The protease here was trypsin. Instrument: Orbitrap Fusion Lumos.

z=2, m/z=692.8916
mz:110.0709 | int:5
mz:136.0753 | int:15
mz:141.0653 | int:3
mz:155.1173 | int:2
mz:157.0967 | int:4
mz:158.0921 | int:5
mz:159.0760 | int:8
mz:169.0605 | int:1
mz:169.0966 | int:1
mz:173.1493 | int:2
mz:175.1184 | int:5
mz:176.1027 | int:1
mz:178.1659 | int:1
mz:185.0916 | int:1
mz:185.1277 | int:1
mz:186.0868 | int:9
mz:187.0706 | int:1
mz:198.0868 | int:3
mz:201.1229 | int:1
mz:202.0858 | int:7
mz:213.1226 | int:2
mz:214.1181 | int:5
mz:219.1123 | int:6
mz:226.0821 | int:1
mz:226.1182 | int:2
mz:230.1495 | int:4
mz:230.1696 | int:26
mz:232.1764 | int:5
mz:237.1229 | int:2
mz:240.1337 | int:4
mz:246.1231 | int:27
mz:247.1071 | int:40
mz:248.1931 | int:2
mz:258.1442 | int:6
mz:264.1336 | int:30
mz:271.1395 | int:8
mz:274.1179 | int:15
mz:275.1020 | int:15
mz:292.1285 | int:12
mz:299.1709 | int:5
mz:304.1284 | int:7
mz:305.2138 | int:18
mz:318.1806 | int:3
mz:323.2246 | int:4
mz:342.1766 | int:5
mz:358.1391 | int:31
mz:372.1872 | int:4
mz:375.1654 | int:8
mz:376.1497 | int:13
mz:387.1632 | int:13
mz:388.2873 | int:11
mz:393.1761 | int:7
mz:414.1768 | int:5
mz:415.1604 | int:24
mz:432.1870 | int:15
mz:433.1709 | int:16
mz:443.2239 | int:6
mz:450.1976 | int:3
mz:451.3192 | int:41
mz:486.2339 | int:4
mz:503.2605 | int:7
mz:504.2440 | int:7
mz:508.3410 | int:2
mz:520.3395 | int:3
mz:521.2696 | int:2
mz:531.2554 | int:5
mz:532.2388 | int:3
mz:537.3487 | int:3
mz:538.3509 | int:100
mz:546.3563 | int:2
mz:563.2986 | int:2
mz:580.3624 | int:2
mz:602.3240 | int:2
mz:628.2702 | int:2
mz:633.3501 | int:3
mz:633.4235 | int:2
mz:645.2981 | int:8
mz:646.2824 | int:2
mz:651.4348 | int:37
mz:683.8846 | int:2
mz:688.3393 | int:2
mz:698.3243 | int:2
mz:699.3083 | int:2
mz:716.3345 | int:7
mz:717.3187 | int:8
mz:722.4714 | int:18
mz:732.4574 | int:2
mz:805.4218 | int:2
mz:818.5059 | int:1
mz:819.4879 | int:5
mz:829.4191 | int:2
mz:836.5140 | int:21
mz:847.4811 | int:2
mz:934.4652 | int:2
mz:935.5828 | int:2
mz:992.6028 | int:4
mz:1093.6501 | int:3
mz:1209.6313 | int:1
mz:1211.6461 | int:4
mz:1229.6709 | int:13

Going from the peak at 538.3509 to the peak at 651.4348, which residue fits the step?
Observed 113.0839, residue mass 113.0841, matched to leucine or isoleucine (L/I).

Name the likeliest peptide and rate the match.
QYTGVNAISK[TMTpro] (0.99)

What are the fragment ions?
imm. Y 136.08 | int. TG-H2O 141.07 | int. GV 157.10 | int. NA-CO 158.09 | int. TG 159.08 | int. AI 185.13 | int. NA 186.09 | int. IS 201.12 | int. VN 214.12 | int. TGV-H2O 240.13 | int. TGV 258.14 | a2 264.13 | int. GVN 271.14 | b2-H2O 274.12 | b2-NH3 275.10 | b2 292.13 | int. NAI 299.17 | tag ion 305.21 | int. GVNA 342.18 | int. TGVN 372.19 | b3-H2O 375.17 | b3-NH3 376.15 | b3 393.18 | b4-H2O 432.19 | b4-NH3 433.17 | b4 450.20 | y1 451.32 | y2-H2O 520.34 | b5-H2O 531.26 | b5-NH3 532.24 | y2 538.35 | y3-H2O 633.42 | b6-H2O 645.30 | b6-NH3 646.28 | y3 651.43 | prec-H2O²⁺ 683.88 | b7-H2O 716.33 | b7-NH3 717.32 | y4 722.47 | y5-H2O 818.51 | y5-NH3 819.49 | b8-H2O 829.42 | y5 836.51 | b9 934.47 | y6 935.58 | y7 992.60 | y8 1093.65